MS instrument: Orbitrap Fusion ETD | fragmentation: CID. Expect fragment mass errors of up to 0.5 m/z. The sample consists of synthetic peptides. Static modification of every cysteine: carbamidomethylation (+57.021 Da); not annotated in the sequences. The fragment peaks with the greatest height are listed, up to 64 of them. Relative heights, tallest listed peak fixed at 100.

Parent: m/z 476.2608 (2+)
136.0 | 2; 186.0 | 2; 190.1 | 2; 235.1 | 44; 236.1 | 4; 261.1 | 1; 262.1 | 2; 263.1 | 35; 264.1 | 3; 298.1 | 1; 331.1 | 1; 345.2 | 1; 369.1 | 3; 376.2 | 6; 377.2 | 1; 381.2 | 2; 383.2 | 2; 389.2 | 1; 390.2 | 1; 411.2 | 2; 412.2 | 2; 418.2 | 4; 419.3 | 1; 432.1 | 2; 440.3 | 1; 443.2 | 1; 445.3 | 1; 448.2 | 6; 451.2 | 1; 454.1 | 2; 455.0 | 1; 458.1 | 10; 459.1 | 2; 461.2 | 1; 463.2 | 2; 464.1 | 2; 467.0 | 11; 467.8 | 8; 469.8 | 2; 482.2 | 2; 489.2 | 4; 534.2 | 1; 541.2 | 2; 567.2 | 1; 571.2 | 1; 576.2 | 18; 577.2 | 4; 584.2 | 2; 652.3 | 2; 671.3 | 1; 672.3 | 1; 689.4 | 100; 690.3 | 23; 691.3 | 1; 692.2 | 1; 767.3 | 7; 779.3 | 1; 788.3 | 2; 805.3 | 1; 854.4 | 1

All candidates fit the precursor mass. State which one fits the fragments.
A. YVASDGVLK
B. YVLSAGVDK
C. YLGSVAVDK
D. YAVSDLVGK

B, that is, YVLSAGVDK. Number of matched b and y ions: 6 for A, 12 for B, 5 for C and 3 for D.

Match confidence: high
Peak annotations: y7 at 689.4; a2 at 235.1; b2 at 263.1; y6 at 576.2; precursor-18^2 at 467.0; b3 at 376.2; y5 at 489.2; y4 at 418.2; y6 M+1 at 577.2; y2 at 262.1; b4 at 463.2; b3 M+1 at 377.2; y4 M+1 at 419.3